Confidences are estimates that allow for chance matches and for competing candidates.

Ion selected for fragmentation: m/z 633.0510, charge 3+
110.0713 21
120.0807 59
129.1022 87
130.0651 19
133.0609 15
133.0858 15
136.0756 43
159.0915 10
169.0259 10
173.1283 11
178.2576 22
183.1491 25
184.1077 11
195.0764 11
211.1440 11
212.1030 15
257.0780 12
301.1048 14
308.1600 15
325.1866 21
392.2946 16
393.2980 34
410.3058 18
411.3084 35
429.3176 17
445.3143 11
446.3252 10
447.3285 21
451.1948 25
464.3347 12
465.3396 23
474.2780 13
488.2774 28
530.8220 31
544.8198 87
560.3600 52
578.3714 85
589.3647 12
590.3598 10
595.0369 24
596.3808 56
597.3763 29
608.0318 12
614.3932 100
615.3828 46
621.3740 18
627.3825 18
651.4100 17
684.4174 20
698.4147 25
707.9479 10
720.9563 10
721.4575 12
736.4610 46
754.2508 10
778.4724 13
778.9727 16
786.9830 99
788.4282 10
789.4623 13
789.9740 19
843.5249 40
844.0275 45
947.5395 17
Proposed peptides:
1. NPLTGIILKAAKRFQIN - 0.90
Elemental formula: C87H149N25O22 | Calculated mass: 1896.1309 Da | Matched intensity: 28% | Cleavages seen: 8 of 16 | From protein: Lysosome membrane protein 2 (SCARB2, Q14108) | Position in protein: 370-386
Peak assignments:
120.0807	imm F
133.0609	y1+
184.1077	a2+
195.0764	b2-NH3+
212.1030	b2+
308.1600	b3-NH3+
325.1866	b3+
474.2780	y8++
595.0369	y16+++
651.4100	y11++
707.9479	y12++
736.4610	y13++
778.4724	y14-NH3++
778.9727	y14-NH3++ iso1
786.9830	y14++
843.5249	y15++
844.0275	y15++ iso1
947.5395	y8+

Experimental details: This sample is of Homo sapiens origin. Recorded for this sample: material: brain tumor tissue; clinical group: medulloblastoma; extract: HLA class II immunoprecipitation (Tü39 and L243). No protease was used to prepare these peptides. Precursors were fragmented using HCD; instrument: Orbitrap Fusion Lumos.